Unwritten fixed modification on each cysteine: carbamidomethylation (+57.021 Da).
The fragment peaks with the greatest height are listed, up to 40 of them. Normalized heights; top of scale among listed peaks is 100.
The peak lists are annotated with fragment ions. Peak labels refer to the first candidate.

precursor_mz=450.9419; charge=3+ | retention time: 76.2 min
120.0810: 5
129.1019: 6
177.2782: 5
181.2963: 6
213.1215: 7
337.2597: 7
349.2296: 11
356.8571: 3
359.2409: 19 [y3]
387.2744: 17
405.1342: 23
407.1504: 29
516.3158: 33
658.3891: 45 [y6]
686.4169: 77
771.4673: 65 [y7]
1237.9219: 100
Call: AALQPVLAEVLAR, probable, 90%
Elemental formula: C61H107N17O17
Calculated monoisotopic mass: 1349.8031 Da
Mass error: +0.6 ppm
Backbone bonds with an ion: 3 of 12
Taxon: Chlamydomonas reinhardtii
Measured neutral mass: 1349.804 Da
Order not shown by the fragments: A1-V6, A8-V10, L11-R13

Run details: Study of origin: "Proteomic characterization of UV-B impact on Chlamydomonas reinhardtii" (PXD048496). The analysed material came from Chlamydomonas reinhardtii. The study examines how UV-B exposure changes the proteome of the green alga Chlamydomonas reinhardtii, with attention to photoprotection and light-harvesting complex proteins. Cells were exposed to UV-B or kept under a UV-B-blocking filter, both under dim white light, for 16 h, in three biological replicates each. The sample: material: cells, membrane-enriched pellet; treatment: control (UV-B blocked); time: 16 h; medium: High Salt Medium. Protease: trypsin. Run on Q Exactive HF.